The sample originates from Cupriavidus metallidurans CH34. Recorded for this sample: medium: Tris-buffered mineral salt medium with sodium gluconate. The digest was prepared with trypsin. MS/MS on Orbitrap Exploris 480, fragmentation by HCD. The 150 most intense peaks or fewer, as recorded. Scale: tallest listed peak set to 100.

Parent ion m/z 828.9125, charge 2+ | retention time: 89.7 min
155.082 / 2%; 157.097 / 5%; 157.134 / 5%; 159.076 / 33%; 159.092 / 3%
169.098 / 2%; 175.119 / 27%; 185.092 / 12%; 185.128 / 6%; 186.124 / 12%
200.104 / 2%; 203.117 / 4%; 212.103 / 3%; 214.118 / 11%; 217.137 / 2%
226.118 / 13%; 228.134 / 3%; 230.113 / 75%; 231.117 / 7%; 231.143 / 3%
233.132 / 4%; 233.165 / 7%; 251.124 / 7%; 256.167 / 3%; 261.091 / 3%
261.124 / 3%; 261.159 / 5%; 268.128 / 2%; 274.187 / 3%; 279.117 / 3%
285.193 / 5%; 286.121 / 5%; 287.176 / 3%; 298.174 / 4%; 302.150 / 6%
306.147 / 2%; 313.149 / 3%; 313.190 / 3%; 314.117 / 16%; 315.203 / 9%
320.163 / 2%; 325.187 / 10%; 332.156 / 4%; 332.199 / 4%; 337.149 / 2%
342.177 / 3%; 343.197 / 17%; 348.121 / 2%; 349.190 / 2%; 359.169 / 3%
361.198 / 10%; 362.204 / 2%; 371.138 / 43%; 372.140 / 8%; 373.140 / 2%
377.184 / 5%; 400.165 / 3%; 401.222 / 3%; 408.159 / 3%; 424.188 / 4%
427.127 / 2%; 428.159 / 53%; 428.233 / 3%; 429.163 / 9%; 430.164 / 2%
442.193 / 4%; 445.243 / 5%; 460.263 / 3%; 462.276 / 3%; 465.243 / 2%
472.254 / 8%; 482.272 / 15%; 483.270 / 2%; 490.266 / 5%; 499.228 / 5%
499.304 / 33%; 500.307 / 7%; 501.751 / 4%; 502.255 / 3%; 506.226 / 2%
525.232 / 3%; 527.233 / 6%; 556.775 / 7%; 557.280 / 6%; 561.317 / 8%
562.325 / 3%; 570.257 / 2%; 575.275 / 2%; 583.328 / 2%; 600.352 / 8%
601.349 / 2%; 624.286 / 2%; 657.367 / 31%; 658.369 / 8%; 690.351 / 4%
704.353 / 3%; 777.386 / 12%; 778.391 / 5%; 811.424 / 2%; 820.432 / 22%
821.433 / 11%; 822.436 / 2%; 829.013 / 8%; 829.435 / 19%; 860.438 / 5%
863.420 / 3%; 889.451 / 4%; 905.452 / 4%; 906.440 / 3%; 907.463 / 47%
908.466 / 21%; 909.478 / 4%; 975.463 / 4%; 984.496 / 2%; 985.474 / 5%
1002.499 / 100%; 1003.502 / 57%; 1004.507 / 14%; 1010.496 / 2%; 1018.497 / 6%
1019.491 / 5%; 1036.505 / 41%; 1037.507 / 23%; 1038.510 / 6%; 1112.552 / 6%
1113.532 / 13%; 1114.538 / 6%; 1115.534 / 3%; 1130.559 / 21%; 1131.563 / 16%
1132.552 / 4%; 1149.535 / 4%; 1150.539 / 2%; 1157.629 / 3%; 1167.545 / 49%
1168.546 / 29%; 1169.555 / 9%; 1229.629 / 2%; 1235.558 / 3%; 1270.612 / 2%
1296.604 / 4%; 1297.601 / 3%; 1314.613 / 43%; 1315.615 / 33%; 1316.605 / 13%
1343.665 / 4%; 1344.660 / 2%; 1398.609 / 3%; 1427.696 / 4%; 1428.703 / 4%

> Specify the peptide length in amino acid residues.
Length: 15 residues.

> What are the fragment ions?
| m/z | ion |
|---|---|
| 157.13 | internal-AL-CO |
| 159.08 | b(2) |
| 175.12 | y(1) |
| 185.13 | internal-AL |
| 212.10 | b(3)-H2O |
| 226.12 | internal-PQ |
| 228.13 | internal-QV |
| 230.11 | b(3) |
| 231.12 | b(3) 13C |
| 233.17 | internal-LF-CO |
| 256.17 | internal-AAL |
| 261.09 | internal-ME |
| 261.16 | internal-LF |
| 274.19 | y(2) |
| 279.12 | internal-FM |
| 315.20 | a(4) |
| 325.19 | b(4)-H2O |
| 332.20 | internal-ALF |
| 343.20 | b(4) |
| 348.12 | internal-MES |
| 408.16 | internal-FME |
| 472.25 | b(5)-H2O |
| 482.27 | y(4)-NH3 |
| 483.27 | y(4)-NH3 13C |
| 490.27 | b(5) |
| 575.28 | y(10)-H2O^2 |
| 600.35 | y(5) |
| 657.37 | y(6) |
| 658.37 | y(6) 13C |
| 820.43 | y(7) |
| 821.43 | y(7) 13C |
| 822.44 | y(7) 13C2 |
| 889.45 | y(8)-H2O |
| 907.46 | y(8) |
| 908.47 | y(8) 13C |
| 1018.50 | y(9)-H2O |
| 1036.51 | y(9) |
| 1037.51 | y(9) 13C |
| 1038.51 | y(9) 13C2 |
| 1149.54 | y(10)-H2O |
| 1150.54 | y(10)-H2O 13C |
| 1167.55 | y(10) |
| 1168.55 | y(10) 13C |
| 1169.56 | y(10) 13C2 |
| 1296.60 | y(11)-H2O |
| 1297.60 | y(11)-H2O 13C |
| 1314.61 | y(11) |
| 1315.62 | y(11) 13C |
| 1427.70 | y(12) |
| 1428.70 | y(12) 13C |

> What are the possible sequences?
1. SAALFMESYGTPQVR 90%

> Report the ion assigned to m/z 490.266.
At m/z 490.266: b(5), corresponding to the first 5 residues (SAALF), charge 1+.